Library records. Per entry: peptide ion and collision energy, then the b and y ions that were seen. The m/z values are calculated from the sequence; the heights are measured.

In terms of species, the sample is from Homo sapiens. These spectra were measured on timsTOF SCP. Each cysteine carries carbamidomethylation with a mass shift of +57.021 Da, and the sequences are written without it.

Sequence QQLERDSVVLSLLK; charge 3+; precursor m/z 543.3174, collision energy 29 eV
460.313 <506> <y4+>
478.743 <766> <b8++>
565.351 <705> <y10++>
573.397 <698> <y5+>
629.872 <766> <y11++>
672.465 <534> <y6+>
686.414 <999> <y12++>
750.443 <609> <y13++>
858.566 <342> <y8+>
973.593 <630> <y9+>

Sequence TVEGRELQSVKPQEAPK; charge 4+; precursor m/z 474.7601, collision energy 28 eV
335.182 <999> <y6++>
387.187 <649> <b4+>
444.245 <685> <y4+>
492.280 <787> <y9++>
572.304 <518> <y5+>
612.851 <423> <y11++>
669.357 <452> <y6+>
785.415 <518> <b7+>
797.452 <532> <y7+>
896.520 <335> <y8+>
983.552 <962> <y9+>

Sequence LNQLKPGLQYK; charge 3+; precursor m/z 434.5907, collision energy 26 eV
228.134 <84> <b2+>
276.163 <169> <y4++>
310.176 <386> <y2+>
353.200 <231> <y6++>
356.193 <364> <b3+>
376.227 <53> <b7++>
417.248 <281> <y7++>
438.235 <222> <y3+>
469.277 <103> <b4+>
473.790 <276> <y8++>
537.819 <403> <y9++>
551.319 <57> <y4+>
578.330 <204> <b10++>
594.840 <427> <y10++>
608.340 <345> <y5+>
705.393 <999> <y6+>
751.446 <82> <b7+>
833.488 <167> <y7+>
864.530 <114> <b8+>
946.572 <187> <y8+>
992.589 <126> <b9+>